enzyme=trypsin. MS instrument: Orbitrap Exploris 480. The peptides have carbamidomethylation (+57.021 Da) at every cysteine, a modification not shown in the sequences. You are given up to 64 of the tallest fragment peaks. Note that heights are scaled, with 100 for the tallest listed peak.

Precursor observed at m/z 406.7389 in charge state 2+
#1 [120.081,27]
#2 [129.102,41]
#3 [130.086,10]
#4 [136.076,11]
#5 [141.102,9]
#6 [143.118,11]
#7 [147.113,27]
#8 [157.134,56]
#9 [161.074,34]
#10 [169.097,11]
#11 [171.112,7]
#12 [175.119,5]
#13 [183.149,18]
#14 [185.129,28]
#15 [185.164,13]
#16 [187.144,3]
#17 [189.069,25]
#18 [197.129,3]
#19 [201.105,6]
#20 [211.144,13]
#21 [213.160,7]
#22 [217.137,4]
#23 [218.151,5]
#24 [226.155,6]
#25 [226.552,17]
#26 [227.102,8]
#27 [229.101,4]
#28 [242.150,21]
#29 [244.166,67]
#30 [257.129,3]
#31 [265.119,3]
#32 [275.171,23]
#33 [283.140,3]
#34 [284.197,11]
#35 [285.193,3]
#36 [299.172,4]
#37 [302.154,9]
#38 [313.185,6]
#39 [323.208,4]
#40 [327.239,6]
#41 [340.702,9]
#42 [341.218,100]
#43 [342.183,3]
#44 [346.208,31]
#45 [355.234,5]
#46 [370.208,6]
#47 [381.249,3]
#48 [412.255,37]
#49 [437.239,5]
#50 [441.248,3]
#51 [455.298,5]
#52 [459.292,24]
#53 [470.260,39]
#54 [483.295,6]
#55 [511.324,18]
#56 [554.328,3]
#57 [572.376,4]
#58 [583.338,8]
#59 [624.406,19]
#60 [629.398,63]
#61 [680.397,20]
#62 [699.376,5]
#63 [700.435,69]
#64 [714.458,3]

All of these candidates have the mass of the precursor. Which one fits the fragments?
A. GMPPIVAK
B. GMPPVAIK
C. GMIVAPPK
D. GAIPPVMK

The answer is C. b and y ions with a match: 4 for A, 3 for B, 8 for C and 2 for D.

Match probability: 0.99
Assignments: 147.113 -> y1 +K | 244.166 -> y2 +P | 341.218 -> y3 +P | 412.255 -> y4 +A | 511.324 -> y5 +V | 624.406 -> y6 +I | 189.069 -> b2 +GM | 302.154 -> b3 +I | 129.102 -> y1-H2O | 130.086 -> y1-NH3 | 226.155 -> y2-H2O | 323.208 -> y3-H2O | 161.074 -> a2 | 284.197 -> internal IVA | 381.249 -> internal IVAP
Probably co-isolated: IAGIIAGAK (2+, m/z 407.26): 185.129 -> b2 | 218.151 -> y2 | 242.150 -> b3 | 275.171 -> y3 | 346.208 -> y4 | 355.234 -> b4 | 459.292 -> y5 | 572.376 -> y6 | 629.398 -> y7 | 700.435 -> y8